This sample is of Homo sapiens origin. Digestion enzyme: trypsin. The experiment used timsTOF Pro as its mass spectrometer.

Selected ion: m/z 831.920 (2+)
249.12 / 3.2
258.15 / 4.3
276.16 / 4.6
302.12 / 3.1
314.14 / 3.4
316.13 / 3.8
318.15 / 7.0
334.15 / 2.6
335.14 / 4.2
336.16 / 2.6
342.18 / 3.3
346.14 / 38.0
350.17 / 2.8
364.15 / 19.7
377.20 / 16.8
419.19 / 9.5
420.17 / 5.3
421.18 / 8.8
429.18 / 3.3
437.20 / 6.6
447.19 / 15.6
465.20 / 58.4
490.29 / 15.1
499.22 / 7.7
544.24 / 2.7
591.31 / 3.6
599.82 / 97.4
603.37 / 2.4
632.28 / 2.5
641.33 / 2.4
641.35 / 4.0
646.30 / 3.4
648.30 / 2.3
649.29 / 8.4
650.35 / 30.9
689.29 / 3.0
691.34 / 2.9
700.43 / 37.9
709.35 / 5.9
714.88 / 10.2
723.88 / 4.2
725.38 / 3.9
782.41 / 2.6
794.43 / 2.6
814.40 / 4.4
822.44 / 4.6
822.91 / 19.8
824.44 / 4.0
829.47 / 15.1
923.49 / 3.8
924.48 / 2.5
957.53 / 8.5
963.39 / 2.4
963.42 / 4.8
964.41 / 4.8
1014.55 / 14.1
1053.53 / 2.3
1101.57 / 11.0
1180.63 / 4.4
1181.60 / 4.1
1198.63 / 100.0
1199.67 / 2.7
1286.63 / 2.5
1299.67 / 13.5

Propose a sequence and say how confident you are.
DTFTPSGQEPILTEK
Confidence: 0.99

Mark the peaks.
internal-TF = 249.12, y2-18 = 258.15, y2 = 276.16, a3 = 336.16, b3-18 = 346.14, b3 = 364.15, y3 = 377.20, a4 = 437.20, b4-18 = 447.19, b4 = 465.20, y4 = 490.29, internal-PSGQE = 499.22, b5-18 = 544.24, y11-17^2+ = 591.31, y11^2+ = 599.82, y5 = 603.37, y12-18^2+ = 641.33, b6 = 649.29, y12^2+ = 650.35, y6 = 700.43, y13-18^2+ = 714.88, y13^2+ = 723.88, prec-18^2+ = 822.91, y7 = 829.47, y8 = 957.53, b9 = 963.39, y9 = 1014.55, y10 = 1101.57, y11-18 = 1180.63, y11-17 = 1181.60, y11 = 1198.63, b12 = 1286.63, y12 = 1299.67

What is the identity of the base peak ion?
The peak at m/z 1198.63 is assigned to y11, which represents the last 11 residues (PSGQEPILTEK), charge 1+.

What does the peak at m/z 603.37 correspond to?
At m/z 603.37 the ion is y5, which denotes the last 5 residues (ILTEK), charge 1+.

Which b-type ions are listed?
b3, b4, b6, b9 and b12.

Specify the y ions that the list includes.
y2, y3, y4, y5, y6, y7, y8, y9, y10, y11, y12 and y13.